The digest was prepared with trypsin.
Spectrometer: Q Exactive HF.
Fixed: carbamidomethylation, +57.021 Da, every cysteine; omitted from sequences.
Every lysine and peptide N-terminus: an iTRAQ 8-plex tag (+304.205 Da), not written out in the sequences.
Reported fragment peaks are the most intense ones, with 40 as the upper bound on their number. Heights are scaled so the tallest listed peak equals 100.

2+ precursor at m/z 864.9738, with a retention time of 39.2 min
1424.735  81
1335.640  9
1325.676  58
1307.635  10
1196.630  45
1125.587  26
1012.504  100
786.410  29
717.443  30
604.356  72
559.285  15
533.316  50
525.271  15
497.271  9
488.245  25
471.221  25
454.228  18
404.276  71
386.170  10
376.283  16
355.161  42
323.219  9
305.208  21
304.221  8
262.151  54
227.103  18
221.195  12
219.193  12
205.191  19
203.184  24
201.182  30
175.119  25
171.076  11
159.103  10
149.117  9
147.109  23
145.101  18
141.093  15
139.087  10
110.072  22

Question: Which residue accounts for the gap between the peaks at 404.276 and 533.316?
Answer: Delta = 129.040; match: glutamate (E) (residue mass 129.043).

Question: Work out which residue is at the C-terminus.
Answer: Arginine, written R.

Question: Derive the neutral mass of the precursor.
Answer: The calculation (m/z − 1.00728) × 2 returns 1727.933 Da.

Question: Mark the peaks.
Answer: 175.119 [y1], 227.103 [internal PE], 262.151 [y2], 355.161 [internal PEQ], 376.283 [a1], 404.276 [b1], 454.228 [internal PEQV], 471.221 [y4-NH3], 488.245 [y4], 533.316 [b2], 559.285 [y5], 604.356 [b3], 717.443 [b4], 786.410 [y7], 1012.504 [y9], 1125.587 [y10], 1196.630 [y11], 1307.635 [y12-H2O], 1325.676 [y12]

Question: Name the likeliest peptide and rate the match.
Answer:
1. VEALPEQVAPESR | 99%